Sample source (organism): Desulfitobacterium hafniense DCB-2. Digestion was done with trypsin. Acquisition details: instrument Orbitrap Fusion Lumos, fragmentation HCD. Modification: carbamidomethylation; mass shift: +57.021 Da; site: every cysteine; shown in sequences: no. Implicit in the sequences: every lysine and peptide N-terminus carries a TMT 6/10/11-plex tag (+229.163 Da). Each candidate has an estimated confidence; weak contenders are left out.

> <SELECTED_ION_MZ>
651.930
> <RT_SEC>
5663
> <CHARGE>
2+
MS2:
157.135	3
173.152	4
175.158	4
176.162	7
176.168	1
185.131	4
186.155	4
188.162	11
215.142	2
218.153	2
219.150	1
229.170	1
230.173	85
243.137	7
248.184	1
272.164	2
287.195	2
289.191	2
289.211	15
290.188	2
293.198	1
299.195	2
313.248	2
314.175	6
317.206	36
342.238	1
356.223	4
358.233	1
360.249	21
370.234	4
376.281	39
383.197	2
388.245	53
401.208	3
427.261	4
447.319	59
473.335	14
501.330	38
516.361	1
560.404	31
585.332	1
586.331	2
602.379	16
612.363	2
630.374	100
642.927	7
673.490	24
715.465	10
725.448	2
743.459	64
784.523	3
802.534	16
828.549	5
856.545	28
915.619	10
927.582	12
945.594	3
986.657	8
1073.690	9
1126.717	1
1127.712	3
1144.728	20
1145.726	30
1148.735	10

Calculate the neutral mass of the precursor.
1301.845 Da, found by subtracting 1.00728 from the m/z and multiplying the difference by 2.

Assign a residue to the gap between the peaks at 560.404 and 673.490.
Observed difference: 113.086. Matching residue: leucine or isoleucine (L/I). Residue mass: 113.084.

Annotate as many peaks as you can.
376.281: y1 +K | 447.319: y2 +A | 560.404: y3 +I | 673.490: y4 +L | 802.534: y5 +E | 915.619: y6 +L | 986.657: y7 +A | 317.206: b1 +S | 388.245: b2 +A | 501.330: b3 +L | 630.374: b4 +E | 743.459: b5 +L | 856.545: b6 +I | 927.582: b7 +A | 784.523: y5-H2O | 370.234: b2-H2O | 612.363: b4-H2O | 725.448: b5-H2O | 289.211: a1 | 360.249: a2 | 473.335: a3 | 602.379: a4 | 715.465: a5 | 828.549: a6 | 642.927: prec-H2O++ | 157.135: internal AL-CO | 185.131: internal AL | 215.142: internal LE-CO | 243.137: internal LE | 314.175: internal ALE | 356.223: internal LEL | 427.261: internal ALEL | 230.173: whole tag

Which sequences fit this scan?
SALELIAK
Match confidence: 0.99